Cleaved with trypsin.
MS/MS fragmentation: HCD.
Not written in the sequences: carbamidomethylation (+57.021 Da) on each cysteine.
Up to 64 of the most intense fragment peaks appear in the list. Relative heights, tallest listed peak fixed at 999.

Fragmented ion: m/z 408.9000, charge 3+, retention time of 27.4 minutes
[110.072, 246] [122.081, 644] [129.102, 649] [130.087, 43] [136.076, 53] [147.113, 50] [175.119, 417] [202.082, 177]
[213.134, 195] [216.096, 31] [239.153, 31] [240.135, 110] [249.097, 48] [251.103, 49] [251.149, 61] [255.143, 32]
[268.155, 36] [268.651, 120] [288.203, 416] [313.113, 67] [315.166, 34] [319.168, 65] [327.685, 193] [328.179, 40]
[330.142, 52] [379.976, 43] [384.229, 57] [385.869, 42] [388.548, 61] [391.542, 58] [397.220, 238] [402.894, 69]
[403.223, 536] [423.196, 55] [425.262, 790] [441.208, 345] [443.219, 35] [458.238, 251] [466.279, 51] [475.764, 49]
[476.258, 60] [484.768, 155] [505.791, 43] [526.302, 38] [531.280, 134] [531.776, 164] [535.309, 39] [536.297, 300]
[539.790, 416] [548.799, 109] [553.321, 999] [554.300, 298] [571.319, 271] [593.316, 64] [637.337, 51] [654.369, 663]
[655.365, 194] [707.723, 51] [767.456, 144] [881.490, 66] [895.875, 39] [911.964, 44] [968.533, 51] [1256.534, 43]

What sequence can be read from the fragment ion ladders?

The neutral mass of the precursor (m/z 408.9000, 3+) is 1223.678 Da.

The y ladder begins at 19.018 (water plus a proton) and is read from the C-terminus:
y1 175.119: +156.101 = R
y2 288.203: +113.084 = L/I
y3 425.262: +137.059 = H
y4 553.321: +128.059 = Q
y5 654.369: +101.048 = T
y6 767.456: +113.087 = L/I
y7 881.490: +114.034 = N
y8 968.533: +87.043 = S
Remaining mass between the last y ion and MH+: 256.15 = a gap that could be K + Q

From the N-terminus, the b series, with one proton (1.007) as its origin:
b(n) 458.238: +457.231 = unidentified residues
b(n) 571.319: +113.081 = L/I

Combined: [gap 256.15]SNLTQHLR. These steps give only the mass of each gap. Any L could be I.

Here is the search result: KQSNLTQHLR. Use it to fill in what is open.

256.15 Da is KQ, whose residues add up to 256.154.
Peptide mass: 1223.673 Da (calculated).

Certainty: almost certain
Peak labels: immonium H at 110.072, y1 at 175.119, int(SN) at 202.082, y3 2+ at 213.134, int(QS) at 216.096, b2-H2O at 239.153, b2-NH3 at 240.135, int(HL) at 251.149, y4-NH3 2+ at 268.651, y2 at 288.203, int(SNL) at 315.166, y5 2+ at 327.685, b6-NH3 2+ at 328.179, int(QSN) at 330.142, y6 2+ at 384.229, precursor-H2O 3+ at 402.894, precursor-NH3 3+ at 403.223, y3 at 425.262, b4-NH3 at 441.208, b4 at 458.238, y8-H2O 2+ at 475.764, y8-NH3 2+ at 476.258, y8 2+ at 484.768, y4-H2O at 535.309, y4-NH3 at 536.297, y9-H2O 2+ at 539.790, y9 2+ at 548.799, y4 at 553.321, b5-NH3 at 554.300, b5 at 571.319, y5-NH3 at 637.337, y5 at 654.369, y6 at 767.456, y7 at 881.490, y8 at 968.533